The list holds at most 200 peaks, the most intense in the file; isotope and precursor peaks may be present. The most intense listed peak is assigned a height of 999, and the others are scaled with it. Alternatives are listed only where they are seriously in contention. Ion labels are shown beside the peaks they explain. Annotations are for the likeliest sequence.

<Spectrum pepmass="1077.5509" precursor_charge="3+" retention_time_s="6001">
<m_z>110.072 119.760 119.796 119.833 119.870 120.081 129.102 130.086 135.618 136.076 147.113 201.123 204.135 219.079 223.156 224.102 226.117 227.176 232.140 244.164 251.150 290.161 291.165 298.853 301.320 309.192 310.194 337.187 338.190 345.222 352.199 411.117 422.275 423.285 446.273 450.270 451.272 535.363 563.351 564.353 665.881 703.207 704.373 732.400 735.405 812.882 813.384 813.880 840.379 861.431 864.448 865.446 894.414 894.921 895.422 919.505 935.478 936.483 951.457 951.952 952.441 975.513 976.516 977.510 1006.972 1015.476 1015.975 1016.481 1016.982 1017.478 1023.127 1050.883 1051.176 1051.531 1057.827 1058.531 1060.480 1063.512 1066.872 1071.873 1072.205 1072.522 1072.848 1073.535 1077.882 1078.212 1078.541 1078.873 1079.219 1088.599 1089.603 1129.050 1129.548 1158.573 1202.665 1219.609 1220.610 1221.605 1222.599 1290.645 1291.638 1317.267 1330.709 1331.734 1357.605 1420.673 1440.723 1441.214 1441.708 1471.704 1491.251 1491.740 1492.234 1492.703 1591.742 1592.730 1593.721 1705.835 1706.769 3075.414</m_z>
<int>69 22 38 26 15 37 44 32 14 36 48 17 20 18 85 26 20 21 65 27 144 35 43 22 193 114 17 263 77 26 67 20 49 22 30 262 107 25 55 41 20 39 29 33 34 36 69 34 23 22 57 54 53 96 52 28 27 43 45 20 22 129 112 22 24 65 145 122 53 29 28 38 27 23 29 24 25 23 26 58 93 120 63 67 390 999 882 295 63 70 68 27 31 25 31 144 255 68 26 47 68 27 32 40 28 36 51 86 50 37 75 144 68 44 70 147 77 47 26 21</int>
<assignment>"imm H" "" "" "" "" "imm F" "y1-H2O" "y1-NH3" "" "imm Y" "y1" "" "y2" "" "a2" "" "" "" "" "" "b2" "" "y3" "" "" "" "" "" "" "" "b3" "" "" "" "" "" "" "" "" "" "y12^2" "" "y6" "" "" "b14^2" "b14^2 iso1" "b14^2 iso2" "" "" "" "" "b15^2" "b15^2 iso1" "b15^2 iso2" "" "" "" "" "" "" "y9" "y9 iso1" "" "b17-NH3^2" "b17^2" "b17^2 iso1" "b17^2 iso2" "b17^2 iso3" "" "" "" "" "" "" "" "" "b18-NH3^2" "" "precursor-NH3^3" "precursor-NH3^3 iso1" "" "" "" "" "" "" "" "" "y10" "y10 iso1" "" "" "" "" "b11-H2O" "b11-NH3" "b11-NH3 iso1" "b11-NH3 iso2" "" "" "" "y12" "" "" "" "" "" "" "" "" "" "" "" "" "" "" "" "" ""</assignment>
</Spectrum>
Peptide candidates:
1. HLTPLGREFEGEEEYLEILGITREQSGK (confidence 90%)
Mods: none | Elemental formula: C142H224N38O48 | Theoretical neutral mass: 3229.6255 Da | Precursor mass error: +1.7 ppm | Explained intensity: 28% | Bond coverage: 12 of 27 | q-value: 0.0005 | Observed mass: 3229.631 Da

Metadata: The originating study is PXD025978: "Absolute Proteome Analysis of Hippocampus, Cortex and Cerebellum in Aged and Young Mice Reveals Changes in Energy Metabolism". Derived from Mus musculus. Recorded for this sample: strain: C57BL/10J; extract: SDS lysate, MED FASP LysC and trypsin digest. The proteins underwent trypsin digestion. The measurements used Q Exactive HF as the mass spectrometer and HCD for fragmentation.